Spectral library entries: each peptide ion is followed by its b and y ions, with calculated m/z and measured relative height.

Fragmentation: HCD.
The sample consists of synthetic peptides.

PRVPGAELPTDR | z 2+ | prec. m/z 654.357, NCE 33
(175.119 999) = y1
(254.161 589) = b2
(290.146 30) = y2
(353.230 240) = b3
(354.195 20) = b7++
(410.737 30) = b8++
(459.264 20) = b9++
(478.246 80) = y9++
(488.246 130) = y4
(507.304 20) = b5
(527.780 20) = y10++
(567.301 40) = b11++
(578.341 30) = b6
(601.330 410) = y5
(605.831 80) = y11++
(707.383 559) = b7
(730.373 110) = y6
(820.468 390) = b8
(858.432 90) = y8
(955.484 989) = y9
(1018.568 20) = b10
(1054.553 430) = y10
(1133.595 729) = b11

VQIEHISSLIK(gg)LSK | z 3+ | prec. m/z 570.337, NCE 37
(147.113 380) = y1
(228.134 569) = b2
(234.145 390) = y2
(304.164 50) = b5++
(341.218 50) = b3
(347.229 400) = y3
(470.261 50) = b4
(504.280 40) = b9++
(589.367 739) = y4
(607.320 240) = b5
(620.375 370) = y10++
(684.896 110) = y11++
(702.451 380) = y5
(720.404 170) = b6
(738.433 519) = b12++
(741.438 110) = y12++
(807.436 50) = b7
(815.535 100) = y6
(894.468 140) = b8
(902.567 230) = y7
(989.599 999) = y8
(1102.683 350) = y9
(1120.636 40) = b10
(1239.742 80) = y10

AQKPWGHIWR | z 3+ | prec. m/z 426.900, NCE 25
(110.071 20) = imm H
(175.119 80) = y1
(200.103 250) = b2
(306.174 80) = y4++
(334.685 60) = y5++
(361.198 120) = y2
(403.209 110) = b7++
(427.725 120) = y6++
(474.282 180) = y3
(476.251 979) = y7++
(540.299 999) = y8++
(611.341 60) = y4
(668.363 260) = y5
(854.442 120) = y6
(951.495 150) = y7

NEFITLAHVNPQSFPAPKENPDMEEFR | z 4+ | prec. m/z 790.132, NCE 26
(175.119 50) = y1
(226.119 130) = y3++
(244.093 969) = b2
(322.187 170) = y2
(391.161 859) = b3
(451.230 40) = y3
(462.200 30) = y7++
(504.245 80) = b4
(513.274 20) = b9++
(520.577 90) = y13+++
(569.600 20) = y14+++
(570.296 30) = b10++
(580.273 40) = y4
(605.293 20) = b5
(647.790 20) = y10++
(673.647 210) = y17+++
(682.852 30) = b12++
(696.317 629) = y11++
(711.313 170) = y5
(718.377 30) = b6
(726.367 40) = b13++
(731.835 70) = y12++
(780.362 999) = y13++
(789.414 10) = b7
(790.371 549) = y20+++
(814.050 160) = y21+++
(826.340 20) = y6
(851.745 140) = y22+++
(853.896 180) = y14++
(885.427 649) = y23+++
(897.412 300) = y15++
(923.122 619) = y24+++
(926.473 20) = b8
(961.441 40) = y16++
(972.145 839) = y25+++
(1009.967 300) = y17++
(1015.159 10) = y26+++
(1025.542 50) = b9
(1037.436 90) = y8
(1066.989 290) = y18++
(1116.523 150) = y19++
(1139.584 170) = b10
(1166.478 90) = y9
(1185.053 110) = y20++
(1220.571 70) = y21++
(1277.113 20) = y22++
(1294.573 20) = y10
(1327.637 30) = y23++
(1391.626 120) = y11
(1462.663 10) = y12
(1559.716 70) = y13
(1793.816 10) = y15

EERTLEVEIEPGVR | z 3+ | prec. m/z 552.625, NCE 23
(175.119 40) = y1
(214.634 200) = y4++
(279.156 20) = y5++
(331.209 40) = y3
(335.698 80) = y6++
(379.688 70) = b6++
(400.219 30) = y7++
(428.262 999) = y4
(429.222 70) = b7++
(449.753 70) = y8++
(493.743 310) = b8++
(550.285 130) = b9++
(557.304 420) = y5
(614.806 80) = b10++
(629.325 40) = b5
(670.388 350) = y6
(758.368 230) = b6
(799.431 150) = y7
(857.436 150) = b7
(898.499 30) = y8
(986.479 270) = b8
(1099.563 40) = b9
(1228.606 20) = b10

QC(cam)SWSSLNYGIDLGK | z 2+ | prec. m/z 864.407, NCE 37
(147.113 319) = y1
(204.134 999) = y2
(289.096 446) = b2
(317.218 776) = y3
(376.129 276) = b3
(432.245 755) = y4
(545.329 213) = y5
(602.351 648) = y6
(765.414 361) = y7
(879.457 340) = y8
(992.541 96) = y9
(1079.573 202) = y10
(1166.605 244) = y11
(1439.717 64) = y13

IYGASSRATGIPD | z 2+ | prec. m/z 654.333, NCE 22
(231.098 999) = y2
(277.155 60) = b2
(334.176 20) = b3
(405.213 10) = b4
(482.746 30) = b10++
(539.288 50) = b11++
(587.814 20) = b12++
(597.791 10) = y12++
(903.453 20) = y9
(907.463 20) = b9
(964.485 40) = b10
(1031.512 90) = y11
(1077.569 539) = b11

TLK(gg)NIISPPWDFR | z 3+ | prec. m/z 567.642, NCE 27
(175.119 30) = y1
(215.139 110) = b2
(322.187 200) = y2
(360.677 140) = y5++
(399.248 30) = b6++
(409.203 999) = y6++
(437.214 40) = y3
(442.764 50) = b7++
(452.719 130) = y7++
(571.320 40) = b4
(623.294 70) = y4
(684.404 450) = b5
(720.346 599) = y5
(743.894 50) = y11++
(797.488 140) = b6
(817.399 609) = y6
(884.520 180) = b7
(904.431 819) = y7
(1017.515 60) = y8

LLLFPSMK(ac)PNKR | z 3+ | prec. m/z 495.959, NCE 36
(175.119 100) = y1
(227.175 370) = b2
(340.259 30) = b3
(342.711 30) = y5++
(408.231 70) = y6++
(451.747 200) = y7++
(500.274 999) = y8++
(514.310 470) = y4
(573.808 140) = y9++
(630.350 10) = y10++
(684.415 180) = y5
(815.456 200) = y6
(902.488 400) = y7
(999.540 460) = y8
(1146.609 20) = y9

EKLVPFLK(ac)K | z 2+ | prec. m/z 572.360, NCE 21
(147.113 40) = y1
(258.145 100) = b2
(317.218 30) = y2
(371.229 140) = b3
(430.302 10) = y3
(470.297 320) = b4
(499.308 10) = b8++
(507.839 90) = y8++
(577.371 20) = y4
(674.424 999) = y5
(773.492 190) = y6
(886.576 300) = y7
(997.608 30) = b8

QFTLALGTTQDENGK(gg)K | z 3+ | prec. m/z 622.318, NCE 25
(147.113 150) = y1
(276.134 200) = b2
(377.182 90) = b3
(389.251 60) = y2
(446.272 270) = y3
(466.725 310) = y7++
(490.266 60) = b4
(517.249 230) = y8++
(560.315 410) = y4
(561.303 220) = b5
(567.773 190) = y9++
(596.284 589) = y10++
(652.826 589) = y11++
(674.387 130) = b6
(688.344 589) = y12++
(689.358 519) = y5
(731.409 150) = b7
(744.886 240) = y13++
(795.410 320) = y14++
(804.385 999) = y6
(832.456 160) = b8
(932.443 380) = y7
(1033.491 220) = y8

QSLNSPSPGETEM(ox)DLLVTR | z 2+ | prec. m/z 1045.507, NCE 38
(175.119 320) = y1
(216.098 320) = b2
(276.167 420) = y2
(329.182 270) = b3
(375.235 370) = y3
(443.225 30) = b4
(488.319 320) = y4
(530.257 30) = b5
(601.403 999) = y5
(688.840 539) = y12++
(716.430 200) = y6
(863.466 140) = y7
(992.508 110) = y8
(1093.556 180) = y9
(1222.598 40) = y10
(1279.620 100) = y11
(1376.673 320) = y12
(1463.705 60) = y13
(1560.757 110) = y14

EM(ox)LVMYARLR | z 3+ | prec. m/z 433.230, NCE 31
(175.119 80) = y1
(258.174 20) = y4++
(277.085 30) = b2
(288.203 20) = y2
(339.706 100) = y5++
(405.226 569) = y6++
(454.760 609) = y7++
(511.302 999) = y8++
(515.341 20) = y4
(584.820 20) = y9++
(678.405 50) = y5
(809.445 50) = y6

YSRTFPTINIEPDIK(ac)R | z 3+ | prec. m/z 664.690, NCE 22
(175.119 10) = y1
(335.698 290) = y5++
(345.224 20) = y2
(376.690 10) = b6++
(400.219 20) = y6++
(427.214 20) = b7++
(456.761 30) = y7++
(458.309 20) = y3
(483.756 70) = b8++
(513.783 60) = y8++
(540.777 390) = b9++
(570.325 20) = y9++
(573.336 20) = y4
(597.319 320) = b10++
(655.320 80) = b5
(661.841 330) = b11++
(669.375 30) = y11++
(670.388 999) = y5
(799.431 390) = y6
(853.420 120) = b7
(912.515 110) = y7
(966.504 150) = b8
(1026.558 120) = y8
(1080.547 220) = b9
(1193.631 60) = b10
(1322.674 80) = b11